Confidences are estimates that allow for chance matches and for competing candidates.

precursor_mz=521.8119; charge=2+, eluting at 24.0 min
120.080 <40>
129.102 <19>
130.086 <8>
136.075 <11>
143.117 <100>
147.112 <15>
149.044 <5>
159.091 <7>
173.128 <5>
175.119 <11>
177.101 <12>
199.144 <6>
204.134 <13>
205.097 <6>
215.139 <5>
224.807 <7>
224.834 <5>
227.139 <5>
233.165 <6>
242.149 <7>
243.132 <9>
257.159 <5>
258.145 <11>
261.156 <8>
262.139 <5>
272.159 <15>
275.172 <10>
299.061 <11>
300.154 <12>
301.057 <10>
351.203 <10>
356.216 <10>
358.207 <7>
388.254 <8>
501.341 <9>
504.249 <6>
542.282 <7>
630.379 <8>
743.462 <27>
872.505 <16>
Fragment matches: 147.112 y1 +K, 275.172 y2 +Q, 388.254 y3 +L, 501.341 y4 +L, 630.379 y5 +E, 743.462 y6 +L, 872.505 y7 +E, 300.154 b2 +[Carbamidomethyl]-IE, 542.282 b4 +LE, 129.102 y1-H2O, 130.086 y1-NH3, 257.159 y2-H2O, 258.145 y2-NH3, 143.117 a1, 272.159 a2, 215.139 int. EL-CO, 242.149 int. LQ, 243.132 int. EL, 356.216 int. LEL
Best candidate: [Carbamidomethyl]-IELELLQK (85%)
Chemical formula: C47H83N11O15
Explained intensity: 61%
Bonds covered: 7 of 7
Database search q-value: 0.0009
Protein: Obg-like ATPase 1 (YchF1, Q9SA73)
Organism: Arabidopsis thaliana
Measured neutral mass: 1041.609 Da
Residues the ladder does not order: none

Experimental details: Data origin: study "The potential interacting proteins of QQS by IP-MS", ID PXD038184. Species of origin: Arabidopsis thaliana. Experimental condition: material: anthers; time: flower stage 12-15; extract: immunoprecipitate. Digestion enzyme: trypsin. Mass spectrometer LTQ, fragmentation HCD.